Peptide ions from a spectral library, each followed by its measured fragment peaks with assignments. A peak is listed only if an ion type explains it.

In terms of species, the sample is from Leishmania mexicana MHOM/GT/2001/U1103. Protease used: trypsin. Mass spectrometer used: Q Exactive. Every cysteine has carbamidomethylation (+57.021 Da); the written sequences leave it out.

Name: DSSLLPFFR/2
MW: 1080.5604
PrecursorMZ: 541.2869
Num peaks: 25
86.097 53 immonium L/I
88.040 6 a(1)
120.081 25 immonium F
158.092 3 y(1)-NH3
173.129 8 int SL-CO
175.071 16 a(2)
175.119 22 y(1)
185.056 12 b(2)-H2O
201.124 10 int SL
203.065 6 b(2)
217.134 7 int PF-CO
245.128 7 int PF
272.088 47 b(3)-H2O
283.658 4 y(4)²⁺
290.098 12 b(3)
305.160 8 y(2)-NH3
322.187 2 y(2)
385.172 11 b(4)-H2O
403.181 2 b(4)
469.253 2 y(3)
549.283 10 y(4)-NH3
566.308 100 y(4)
679.391 31 y(5)
792.475 8 y(6)
879.505 11 y(7)
Reliability: 99%

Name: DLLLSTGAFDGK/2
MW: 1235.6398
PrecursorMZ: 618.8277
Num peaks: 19
86.097 100 immonium L/I
120.081 29 immonium F
129.103 17 y(1)-H2O
130.087 7 y(1)-NH3
147.113 12 y(1)
186.125 2 y(2)-H2O
199.180 8 int LL-CO
201.124 65 a(2)
204.135 14 y(2)
227.175 3 int LL
229.119 60 b(2)
317.146 4 int STGA
319.161 10 y(3)
342.204 13 b(3)
466.230 8 y(4)
594.287 10 y(6)
695.336 9 y(7)
782.368 25 y(8)
895.455 13 y(9)
Reliability: 99%